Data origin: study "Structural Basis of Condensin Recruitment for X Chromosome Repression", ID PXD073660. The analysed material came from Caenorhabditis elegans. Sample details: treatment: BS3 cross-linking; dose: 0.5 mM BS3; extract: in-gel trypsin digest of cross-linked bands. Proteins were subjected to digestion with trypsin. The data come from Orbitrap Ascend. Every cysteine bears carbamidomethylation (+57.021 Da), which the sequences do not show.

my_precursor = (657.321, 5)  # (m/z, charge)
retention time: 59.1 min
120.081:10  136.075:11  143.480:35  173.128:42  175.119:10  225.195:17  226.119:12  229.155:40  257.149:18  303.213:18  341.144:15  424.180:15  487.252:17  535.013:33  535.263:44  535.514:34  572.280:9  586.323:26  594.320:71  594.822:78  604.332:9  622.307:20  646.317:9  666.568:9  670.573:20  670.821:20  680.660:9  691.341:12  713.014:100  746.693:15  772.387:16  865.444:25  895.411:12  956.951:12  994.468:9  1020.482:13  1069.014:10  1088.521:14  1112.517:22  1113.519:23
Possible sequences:
- [+42.0106]-TIFTVPQDTTPGATSNDLHHLVSVMCDKR (30%)
- another sequence or form (70%)
Observed mass: 3281.569 Da
Peak identities: {"175.119": "y1", "303.213": "y2", "895.411": "y7", "994.468": "y8", "691.341": "y11 2+", "1020.482": "y18 2+", "680.660": "y18 3+", "1069.014": "y19 2+", "713.014": "y19 3+", "746.693": "y20 3+", "257.149": "b2", "604.332": "b5", "1088.521": "b20 2+", "487.252": "b4-H2O", "586.323": "b5-H2O", "229.155": "a2", "226.119": "int. PGA", "341.144": "int. PQD", "120.081": "F immonium"}